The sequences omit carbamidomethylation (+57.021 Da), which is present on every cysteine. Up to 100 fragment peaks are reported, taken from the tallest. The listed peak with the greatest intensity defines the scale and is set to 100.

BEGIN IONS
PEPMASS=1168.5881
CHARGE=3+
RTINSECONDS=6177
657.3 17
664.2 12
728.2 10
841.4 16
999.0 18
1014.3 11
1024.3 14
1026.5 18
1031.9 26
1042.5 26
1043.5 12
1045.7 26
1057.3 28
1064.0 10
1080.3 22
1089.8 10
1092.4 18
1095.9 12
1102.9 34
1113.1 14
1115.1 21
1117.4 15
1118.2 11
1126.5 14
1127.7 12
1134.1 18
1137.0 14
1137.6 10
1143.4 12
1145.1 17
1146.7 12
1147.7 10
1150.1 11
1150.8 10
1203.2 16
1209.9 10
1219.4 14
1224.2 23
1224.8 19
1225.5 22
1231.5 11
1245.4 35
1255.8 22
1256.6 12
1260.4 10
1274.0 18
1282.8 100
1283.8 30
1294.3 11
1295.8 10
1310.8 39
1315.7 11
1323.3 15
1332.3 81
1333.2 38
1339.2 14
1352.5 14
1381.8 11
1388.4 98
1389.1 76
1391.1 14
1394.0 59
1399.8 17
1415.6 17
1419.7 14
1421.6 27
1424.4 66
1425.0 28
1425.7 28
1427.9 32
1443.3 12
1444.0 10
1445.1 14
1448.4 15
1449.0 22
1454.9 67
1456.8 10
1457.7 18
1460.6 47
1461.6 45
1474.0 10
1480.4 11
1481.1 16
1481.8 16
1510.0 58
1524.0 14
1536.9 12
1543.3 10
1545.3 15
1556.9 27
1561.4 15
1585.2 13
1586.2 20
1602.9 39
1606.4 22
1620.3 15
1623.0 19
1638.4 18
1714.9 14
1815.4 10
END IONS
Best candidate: DLADELALVDVMEDKLKGEMMDLQHGSLFLK (confidence 99%)
Modifications: none; Formula: C153H251N37O50S3; Calculated mass: 3502.7398 Da; Precursor error: +0.8 ppm; Share of listed intensity explained: 25%; Backbone bonds with an ion: 12 of 30; Measured neutral mass: 3502.742 Da; Order taken from the database: D1-L2, E5-L6, D10-E13, D14-E19, M20-D22, L23-H25, G26-F29, L30-K31
Fragment ions: 657.3 b6 | 664.2 y6 | 841.4 b8 | 1042.5 y9 | 1043.5 y9+i | 1045.7 y18²⁺ | 1231.5 b22²⁺ | 1282.8 y22²⁺ | 1332.3 y23²⁺ | 1388.4 y24²⁺ | 1419.7 y12 | 1424.4 y25²⁺ | 1545.3 y27²⁺ | 1602.9 y28²⁺ | 1623.0 b29²⁺ | 1638.4 y29²⁺

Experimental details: The protease here was trypsin. Fragmentation: CID. Fragment masses are of low resolution, good to about 0.5 m/z.